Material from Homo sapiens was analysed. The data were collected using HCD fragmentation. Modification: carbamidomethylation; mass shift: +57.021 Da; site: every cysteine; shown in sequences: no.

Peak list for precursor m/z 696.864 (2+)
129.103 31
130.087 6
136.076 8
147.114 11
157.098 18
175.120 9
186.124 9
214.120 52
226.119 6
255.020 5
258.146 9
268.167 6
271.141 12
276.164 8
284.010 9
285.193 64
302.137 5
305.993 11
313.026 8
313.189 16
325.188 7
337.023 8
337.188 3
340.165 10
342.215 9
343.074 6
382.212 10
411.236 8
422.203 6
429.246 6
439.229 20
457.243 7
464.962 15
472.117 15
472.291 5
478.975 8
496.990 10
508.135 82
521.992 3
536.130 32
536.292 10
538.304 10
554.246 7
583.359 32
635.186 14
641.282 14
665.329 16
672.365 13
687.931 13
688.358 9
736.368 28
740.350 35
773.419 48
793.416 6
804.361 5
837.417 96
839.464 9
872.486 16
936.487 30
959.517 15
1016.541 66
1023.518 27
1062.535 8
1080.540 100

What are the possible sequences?
#1 VGGVGSVTAEM(+15.99)LTR, near certain

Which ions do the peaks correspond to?
a2 129.103; b2 157.098; y1 175.120; a3 186.124; b3 214.120; internal GGVG 271.141; a4 285.193; internal TAE 302.137; b4 313.189; a6 429.246; b6-H2O 439.229; b6 457.243; y4-CH4SO 472.291; y4 536.292; b7-H2O 538.304; y5 665.329; y6-CH4SO 672.365; prec-NH3²⁺ 688.358; y6 736.368; y7-CH4SO 773.419; y7 837.417; y8-CH4SO 872.486; y8 936.487; y9-CH4SO 959.517; y10-CH4SO 1016.541; y9 1023.518; y10-H2O 1062.535; y10 1080.540

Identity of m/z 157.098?
The ion b2 gives the peak at m/z 157.098; it corresponds to the first 2 residues (VG), charge 1+.

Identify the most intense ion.
That peak, m/z 1080.540, is y10: the last 10 residues (GSVTAEMLTR), charge 1+.

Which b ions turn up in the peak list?
b2, b3, b4 and b6.

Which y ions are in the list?
y1, y4, y5, y6, y7, y8, y9 and y10.